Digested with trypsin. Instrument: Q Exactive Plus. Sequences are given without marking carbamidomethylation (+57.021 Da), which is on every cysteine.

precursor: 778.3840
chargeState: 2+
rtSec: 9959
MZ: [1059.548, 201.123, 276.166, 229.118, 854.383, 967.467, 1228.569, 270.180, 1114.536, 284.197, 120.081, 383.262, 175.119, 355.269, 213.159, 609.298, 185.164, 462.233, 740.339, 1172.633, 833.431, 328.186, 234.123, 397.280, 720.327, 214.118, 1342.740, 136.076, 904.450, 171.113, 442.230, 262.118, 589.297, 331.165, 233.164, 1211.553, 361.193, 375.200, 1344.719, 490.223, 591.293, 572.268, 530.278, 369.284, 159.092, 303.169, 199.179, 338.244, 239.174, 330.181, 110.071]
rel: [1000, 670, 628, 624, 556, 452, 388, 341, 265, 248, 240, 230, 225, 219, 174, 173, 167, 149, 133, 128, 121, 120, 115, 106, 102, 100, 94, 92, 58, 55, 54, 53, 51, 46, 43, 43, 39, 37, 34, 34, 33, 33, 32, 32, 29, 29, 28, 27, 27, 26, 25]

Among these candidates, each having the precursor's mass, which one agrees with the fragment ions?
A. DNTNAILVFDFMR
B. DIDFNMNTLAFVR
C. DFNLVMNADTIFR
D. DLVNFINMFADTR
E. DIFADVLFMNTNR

D - DLVNFINMFADTR. Number of matched b and y ions: 1 for A, 2 for B, 5 for C, 13 for D and 2 for E.

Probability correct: 0.99
Peak assignments:
120.081: Imm-F
175.119: y1
185.164: int. LV-CO
201.123: a2
213.159: int. LV
214.118: int. VN
229.118: b2
234.123: int. NF-CO
262.118: int. NF
276.166: y2
328.186: b3
375.200: int. NFI
442.230: b4
462.233: y4
572.268: b5-NH3
589.297: b5
591.293: y5-H2O
609.298: y5
740.339: y6
854.383: y7
967.467: y8
1114.536: y9
1211.553: y10-NH3
1228.569: y10